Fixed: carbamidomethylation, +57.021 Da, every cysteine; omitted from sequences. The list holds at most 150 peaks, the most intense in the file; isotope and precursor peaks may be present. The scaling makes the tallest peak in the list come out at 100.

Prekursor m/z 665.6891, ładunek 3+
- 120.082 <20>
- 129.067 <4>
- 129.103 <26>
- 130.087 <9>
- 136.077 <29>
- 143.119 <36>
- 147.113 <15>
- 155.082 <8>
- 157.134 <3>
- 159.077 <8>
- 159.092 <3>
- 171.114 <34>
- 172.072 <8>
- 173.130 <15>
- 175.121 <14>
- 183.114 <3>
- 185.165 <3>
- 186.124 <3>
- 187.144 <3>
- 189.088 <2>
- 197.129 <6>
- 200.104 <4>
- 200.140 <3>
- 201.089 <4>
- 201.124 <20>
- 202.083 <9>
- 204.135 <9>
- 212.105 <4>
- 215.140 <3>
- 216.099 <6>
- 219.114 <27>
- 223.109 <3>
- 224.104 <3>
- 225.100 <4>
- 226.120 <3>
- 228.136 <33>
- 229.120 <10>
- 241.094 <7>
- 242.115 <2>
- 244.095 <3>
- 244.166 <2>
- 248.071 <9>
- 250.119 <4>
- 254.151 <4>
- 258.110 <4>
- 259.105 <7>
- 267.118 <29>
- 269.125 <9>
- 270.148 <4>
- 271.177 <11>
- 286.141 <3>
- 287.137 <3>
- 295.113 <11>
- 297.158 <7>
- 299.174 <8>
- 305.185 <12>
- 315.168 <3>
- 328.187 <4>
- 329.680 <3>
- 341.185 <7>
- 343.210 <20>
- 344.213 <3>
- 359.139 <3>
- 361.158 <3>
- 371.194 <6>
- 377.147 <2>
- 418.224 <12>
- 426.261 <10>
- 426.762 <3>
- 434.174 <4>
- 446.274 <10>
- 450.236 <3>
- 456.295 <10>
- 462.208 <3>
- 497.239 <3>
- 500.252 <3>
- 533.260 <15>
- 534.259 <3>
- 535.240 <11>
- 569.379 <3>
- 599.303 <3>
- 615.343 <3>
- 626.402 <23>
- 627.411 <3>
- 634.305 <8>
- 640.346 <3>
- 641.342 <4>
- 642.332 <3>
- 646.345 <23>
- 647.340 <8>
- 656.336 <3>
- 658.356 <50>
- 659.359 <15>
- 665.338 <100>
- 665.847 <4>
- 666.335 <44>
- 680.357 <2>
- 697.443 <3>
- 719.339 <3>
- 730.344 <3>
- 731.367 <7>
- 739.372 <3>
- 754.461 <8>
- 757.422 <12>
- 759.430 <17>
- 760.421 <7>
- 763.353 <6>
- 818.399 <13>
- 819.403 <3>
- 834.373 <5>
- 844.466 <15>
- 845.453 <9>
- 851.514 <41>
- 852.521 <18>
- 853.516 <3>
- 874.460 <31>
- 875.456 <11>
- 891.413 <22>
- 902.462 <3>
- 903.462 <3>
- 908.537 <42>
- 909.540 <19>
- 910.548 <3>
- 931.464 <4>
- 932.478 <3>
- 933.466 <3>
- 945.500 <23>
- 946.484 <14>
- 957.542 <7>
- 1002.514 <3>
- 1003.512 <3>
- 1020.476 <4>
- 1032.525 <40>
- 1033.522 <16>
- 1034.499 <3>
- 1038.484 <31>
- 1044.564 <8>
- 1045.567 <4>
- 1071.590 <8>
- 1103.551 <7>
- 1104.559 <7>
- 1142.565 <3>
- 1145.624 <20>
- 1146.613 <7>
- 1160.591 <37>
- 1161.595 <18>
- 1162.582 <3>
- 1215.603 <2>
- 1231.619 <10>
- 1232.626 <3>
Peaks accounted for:
* 147.113 = y1 +K
* 204.135 = y2 +G
* 446.274 = y4 +KN
* 658.356 = y6 +PD
* 329.680 = y6^2
* 757.422 = y7 +V
* 844.466 = y8 +S
* 957.542 = y9 +L
* 1044.564 = y10 +S
* 1145.624 = y11 +T
* 201.124 = b2 +IS
* 315.168 = b3 +N
* 129.103 = y1-18
* 130.087 = y1-17
* 186.124 = y2-18
* 640.346 = y6-18
* 183.114 = b2-18
* 297.158 = b3-18
* 719.339 = b7-18
* 933.466 = b9-18
* 173.130 = a2
* 136.077 = Y immonium
* 659.359 = y6 isotope
* 1045.567 = y10 isotope
Interpretation: ISNYGTTITSLSVPDKNGK (99%)
Chemical formula: C86H143N23O31; Calculated mass: 1994.0320 Da; Explained intensity: 18%; Bond coverage: 11 of 18; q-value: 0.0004; Measured neutral mass: 1994.045 Da

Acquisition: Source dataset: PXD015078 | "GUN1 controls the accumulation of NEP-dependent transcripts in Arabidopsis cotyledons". The sample analysed here came from Arabidopsis thaliana. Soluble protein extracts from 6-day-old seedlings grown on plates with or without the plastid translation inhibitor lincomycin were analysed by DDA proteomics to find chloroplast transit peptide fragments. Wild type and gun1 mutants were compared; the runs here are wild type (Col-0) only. Experimental condition: strain: Col-0; genotype: wild type; material: seedlings (cotyledons); treatment: lincomycin; time: 6 days after sowing; extract: soluble protein fraction. Proteins were subjected to digestion with trypsin. The measurements were made on Q Exactive.